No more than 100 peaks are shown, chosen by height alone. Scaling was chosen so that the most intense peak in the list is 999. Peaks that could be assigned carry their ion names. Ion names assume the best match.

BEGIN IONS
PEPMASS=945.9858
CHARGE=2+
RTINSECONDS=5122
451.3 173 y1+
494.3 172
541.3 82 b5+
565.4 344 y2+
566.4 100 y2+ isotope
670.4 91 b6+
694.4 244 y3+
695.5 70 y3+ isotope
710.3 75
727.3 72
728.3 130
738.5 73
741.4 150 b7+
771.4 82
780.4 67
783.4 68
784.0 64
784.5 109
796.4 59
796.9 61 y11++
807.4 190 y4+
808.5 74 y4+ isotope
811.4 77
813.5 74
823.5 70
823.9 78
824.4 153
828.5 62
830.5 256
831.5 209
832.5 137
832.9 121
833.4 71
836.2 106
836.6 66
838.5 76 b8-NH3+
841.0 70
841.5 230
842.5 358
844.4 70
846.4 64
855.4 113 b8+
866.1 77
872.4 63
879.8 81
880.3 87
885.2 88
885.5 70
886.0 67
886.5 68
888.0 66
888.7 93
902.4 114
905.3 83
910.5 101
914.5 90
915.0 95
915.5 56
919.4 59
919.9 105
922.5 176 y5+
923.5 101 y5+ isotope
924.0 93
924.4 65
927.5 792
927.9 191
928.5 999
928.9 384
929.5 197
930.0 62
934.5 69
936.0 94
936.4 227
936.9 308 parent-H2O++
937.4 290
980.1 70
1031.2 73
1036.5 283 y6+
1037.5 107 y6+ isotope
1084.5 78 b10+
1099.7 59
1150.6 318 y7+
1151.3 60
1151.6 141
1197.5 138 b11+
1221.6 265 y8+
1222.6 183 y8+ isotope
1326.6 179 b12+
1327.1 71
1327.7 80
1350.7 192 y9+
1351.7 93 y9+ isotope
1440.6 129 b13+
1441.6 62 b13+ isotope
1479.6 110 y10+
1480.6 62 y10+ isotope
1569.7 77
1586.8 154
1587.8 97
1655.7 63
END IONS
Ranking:
1. VQALEEANNDLENK(+304.21) (prob. 99%)
Mods: an iTRAQ 8-plex tag on K14
Formula: C72[13C]7H131N22[15N]O30
Explained intensity: 33%
Backbone bonds with an ion: 11 of 13
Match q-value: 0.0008
Neutral mass: 1889.957 Da

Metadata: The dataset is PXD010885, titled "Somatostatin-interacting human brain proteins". The sample originates from Homo sapiens. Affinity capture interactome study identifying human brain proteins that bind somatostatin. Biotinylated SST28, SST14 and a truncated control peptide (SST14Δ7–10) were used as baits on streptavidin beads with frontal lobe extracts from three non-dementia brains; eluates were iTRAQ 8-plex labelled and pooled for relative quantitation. Streptavidin bead capture with biotinylated SST baits, acidic elution, TCEP reduction, 4-vinylpyridine alkylation, trypsin digestion, iTRAQ 8-plex labelling, pooled; C18 or high pH fractionation; nanoLC C18 on Orbitrap Fusion, SPS-MS3 (CID MS2, HCD MS3). Sample conditions: material: brain frontal lobe extract; clinical group: non-dementia postmortem; extract: streptavidin affinity capture eluate with biotinylated somatostatin peptide baits; mixed baits: SST28, SST14, SST14Δ7–10 control. Enzymatic digestion was performed using trypsin. The instrument in this experiment was Orbitrap Fusion ETD; ions were fragmented by CID. The fragment scans are low resolution (about ±0.5 m/z).